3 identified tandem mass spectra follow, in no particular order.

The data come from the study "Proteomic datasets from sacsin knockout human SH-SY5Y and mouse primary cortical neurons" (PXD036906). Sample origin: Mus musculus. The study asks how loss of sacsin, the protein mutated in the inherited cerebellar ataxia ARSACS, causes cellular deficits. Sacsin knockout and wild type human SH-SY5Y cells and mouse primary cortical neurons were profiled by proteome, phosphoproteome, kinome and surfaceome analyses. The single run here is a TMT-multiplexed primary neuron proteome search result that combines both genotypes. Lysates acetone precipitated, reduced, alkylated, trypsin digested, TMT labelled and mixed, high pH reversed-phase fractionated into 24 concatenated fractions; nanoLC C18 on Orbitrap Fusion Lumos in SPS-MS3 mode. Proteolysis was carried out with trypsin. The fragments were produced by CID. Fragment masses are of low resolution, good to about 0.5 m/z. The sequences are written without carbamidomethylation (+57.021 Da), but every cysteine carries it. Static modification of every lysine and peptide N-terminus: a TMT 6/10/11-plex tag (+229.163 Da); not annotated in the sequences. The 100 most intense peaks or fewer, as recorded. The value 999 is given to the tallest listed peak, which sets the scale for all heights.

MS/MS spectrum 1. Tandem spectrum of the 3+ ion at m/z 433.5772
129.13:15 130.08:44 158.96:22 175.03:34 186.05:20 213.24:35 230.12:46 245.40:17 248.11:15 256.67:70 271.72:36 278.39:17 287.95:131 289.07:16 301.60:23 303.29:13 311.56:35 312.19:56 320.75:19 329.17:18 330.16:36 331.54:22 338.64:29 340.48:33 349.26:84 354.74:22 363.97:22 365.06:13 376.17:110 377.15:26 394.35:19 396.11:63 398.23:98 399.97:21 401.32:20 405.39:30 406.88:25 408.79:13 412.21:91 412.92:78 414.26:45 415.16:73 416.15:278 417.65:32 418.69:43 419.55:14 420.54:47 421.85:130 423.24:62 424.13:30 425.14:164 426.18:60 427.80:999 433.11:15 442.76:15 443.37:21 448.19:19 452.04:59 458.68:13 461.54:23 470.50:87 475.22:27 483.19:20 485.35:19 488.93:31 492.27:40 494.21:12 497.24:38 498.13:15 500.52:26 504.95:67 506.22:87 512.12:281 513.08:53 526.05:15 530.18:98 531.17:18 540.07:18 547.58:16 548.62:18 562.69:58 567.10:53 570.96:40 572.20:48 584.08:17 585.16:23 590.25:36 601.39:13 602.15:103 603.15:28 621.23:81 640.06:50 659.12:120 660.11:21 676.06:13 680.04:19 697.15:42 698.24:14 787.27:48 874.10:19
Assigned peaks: Imm-W = 158.96, y1 = 175.03, y2 = 287.95, y6++ = 349.26, b2 = 416.15, y3 = 425.14, y3 13C = 426.18, parent-H2O+++ = 427.80, b7++ = 506.22, y4 = 512.12, y4 13C = 513.08, b8++ = 562.69, b3 = 602.15, b3 13C = 603.15, b4 = 659.12, b4 13C = 660.11, y6 = 697.15, y6 13C = 698.24, b5 = 787.27
Candidate peptides:
1. VSWGQSHLR, confident

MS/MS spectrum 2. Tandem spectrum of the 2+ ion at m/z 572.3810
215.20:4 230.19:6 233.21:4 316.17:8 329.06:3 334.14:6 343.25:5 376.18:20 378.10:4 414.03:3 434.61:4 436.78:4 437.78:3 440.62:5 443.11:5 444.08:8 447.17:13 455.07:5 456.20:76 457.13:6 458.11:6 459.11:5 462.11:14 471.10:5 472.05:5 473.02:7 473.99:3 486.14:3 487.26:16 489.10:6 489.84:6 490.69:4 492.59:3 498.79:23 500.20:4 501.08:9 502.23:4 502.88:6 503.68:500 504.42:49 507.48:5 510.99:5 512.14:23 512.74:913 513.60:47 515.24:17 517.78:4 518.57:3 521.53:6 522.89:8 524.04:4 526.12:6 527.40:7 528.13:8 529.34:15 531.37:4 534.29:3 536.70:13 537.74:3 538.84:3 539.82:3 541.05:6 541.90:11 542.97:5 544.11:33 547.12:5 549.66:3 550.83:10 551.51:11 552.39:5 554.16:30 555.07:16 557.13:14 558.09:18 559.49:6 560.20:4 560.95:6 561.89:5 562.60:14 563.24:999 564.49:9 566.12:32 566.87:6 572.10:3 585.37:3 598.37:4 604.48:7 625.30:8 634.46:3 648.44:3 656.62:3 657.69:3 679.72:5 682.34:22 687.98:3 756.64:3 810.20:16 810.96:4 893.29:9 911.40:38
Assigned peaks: b2 = 456.20, b2 13C = 457.13, parent-H2O++ = 563.24, b4 = 682.34, b6 = 911.40
Candidate peptides:
1. ILLLQTLT, probable

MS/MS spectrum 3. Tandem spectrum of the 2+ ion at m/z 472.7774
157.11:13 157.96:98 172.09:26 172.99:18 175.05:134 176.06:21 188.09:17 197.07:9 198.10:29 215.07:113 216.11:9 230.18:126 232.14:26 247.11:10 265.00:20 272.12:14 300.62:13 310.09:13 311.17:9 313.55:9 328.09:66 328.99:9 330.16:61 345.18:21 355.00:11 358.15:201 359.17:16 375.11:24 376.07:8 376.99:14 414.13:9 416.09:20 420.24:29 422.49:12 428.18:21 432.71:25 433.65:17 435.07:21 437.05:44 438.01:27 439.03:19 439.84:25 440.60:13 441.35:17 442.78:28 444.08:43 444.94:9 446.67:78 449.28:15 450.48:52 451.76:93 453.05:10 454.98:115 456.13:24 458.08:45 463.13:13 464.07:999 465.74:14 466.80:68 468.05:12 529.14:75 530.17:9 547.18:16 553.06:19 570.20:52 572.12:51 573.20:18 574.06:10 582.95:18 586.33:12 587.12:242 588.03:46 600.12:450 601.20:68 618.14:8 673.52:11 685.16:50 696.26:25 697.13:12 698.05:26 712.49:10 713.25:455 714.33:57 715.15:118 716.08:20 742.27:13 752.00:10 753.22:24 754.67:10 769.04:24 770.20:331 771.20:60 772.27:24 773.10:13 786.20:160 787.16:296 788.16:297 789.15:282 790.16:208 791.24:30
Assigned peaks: y1-NH3 = 157.96, y1 = 175.05, y2-NH3 = 215.07, y2 = 232.14, y3-NH3 = 328.09, a1 = 330.16, y3 = 345.18, b1 = 358.15, b1 13C = 359.17, y4 = 416.09, a2 = 444.08, b2-NH3 = 454.98, b3 = 529.14, b3 13C = 530.17, y6-NH3 = 570.20, y6 = 587.12, y6 13C = 588.03, b4 = 600.12, b4 13C = 601.20, b5-NH3 = 696.26, b5-NH3 13C = 697.13, b5 = 713.25, b5 13C = 714.33, b6-NH3 = 753.22, b6 = 770.20, b6 13C = 771.20
Candidate peptides:
1. QNGAIGR, probable